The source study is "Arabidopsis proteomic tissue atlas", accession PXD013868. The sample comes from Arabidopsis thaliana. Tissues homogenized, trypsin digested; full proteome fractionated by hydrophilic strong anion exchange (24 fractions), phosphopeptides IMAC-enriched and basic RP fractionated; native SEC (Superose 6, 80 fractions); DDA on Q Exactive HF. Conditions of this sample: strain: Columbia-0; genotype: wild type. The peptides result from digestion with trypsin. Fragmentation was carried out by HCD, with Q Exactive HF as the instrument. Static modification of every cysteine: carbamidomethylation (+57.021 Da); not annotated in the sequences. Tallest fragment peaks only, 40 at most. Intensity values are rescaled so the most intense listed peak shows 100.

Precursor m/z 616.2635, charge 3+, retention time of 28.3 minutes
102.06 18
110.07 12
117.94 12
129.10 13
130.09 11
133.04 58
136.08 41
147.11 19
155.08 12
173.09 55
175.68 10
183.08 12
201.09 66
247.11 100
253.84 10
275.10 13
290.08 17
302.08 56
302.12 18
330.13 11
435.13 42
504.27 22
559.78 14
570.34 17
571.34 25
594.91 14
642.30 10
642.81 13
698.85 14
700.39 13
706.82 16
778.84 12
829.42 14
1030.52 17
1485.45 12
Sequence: [-17.0265]-QYCEM[+15.9949]ESHEEKLHK - good, 90%
Mods: cyclisation to pyroglutamate on the N-terminus and oxidation on M5
Chemical formula: C77H115N21O28S2
Share of listed intensity explained: 47%
Cleavages seen: 5 of 13
Observed mass: 1845.769 Da
Stretches of unproven order: Q1-Y2, M5-E6, S7-H13
Peaks accounted for:
y1+ 147.11
y8++ 504.27
y10++ 642.30
y11++ 706.82
b2+ 275.10
b3+ 435.13
y1-H2O+ 129.10
y1-NH3+ 130.09
y9-H2O++ 559.78
a2+ 247.11
immonium E 102.06
immonium H 110.07
immonium C(cam) 133.04
immonium Y 136.08